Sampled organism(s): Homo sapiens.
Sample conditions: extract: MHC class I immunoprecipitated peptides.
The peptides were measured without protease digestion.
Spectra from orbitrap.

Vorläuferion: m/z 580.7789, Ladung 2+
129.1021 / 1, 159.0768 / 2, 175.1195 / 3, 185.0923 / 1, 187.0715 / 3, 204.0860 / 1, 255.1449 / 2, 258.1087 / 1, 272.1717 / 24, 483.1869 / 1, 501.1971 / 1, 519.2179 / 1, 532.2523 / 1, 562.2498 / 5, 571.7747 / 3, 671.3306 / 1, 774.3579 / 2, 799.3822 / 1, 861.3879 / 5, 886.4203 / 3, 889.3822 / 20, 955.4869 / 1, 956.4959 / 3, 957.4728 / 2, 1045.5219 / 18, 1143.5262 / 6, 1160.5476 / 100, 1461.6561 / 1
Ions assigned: 175.1195: y1 +R, 272.1717: y2 +P, 532.2523: y4 +ME, 1045.5219: y9, 187.0715: b2 +DA, 258.1087: b3 +A, 889.3822: b8, 255.1449: y2-NH3, 671.3306: y5-NH3, 799.3822: y6-NH3, 886.4203: y7-NH3, 159.0768: a2, 861.3879: a8, 571.7747: prec-H2O++, 1160.5476: prec
Candidate: DAASQRMEPR
Posterior probability: 99%
PTMs: none
Calculated monoisotopic mass: 1159.5404 Da
Error: +2.4 ppm
Intensity explained: 87%
Protein: HLA class I histocompatibility antigen, A alpha chain (HLA-A, P04439)
Residues: 63-72
Order not fixed by the main ion series: S4-R6, M7-E8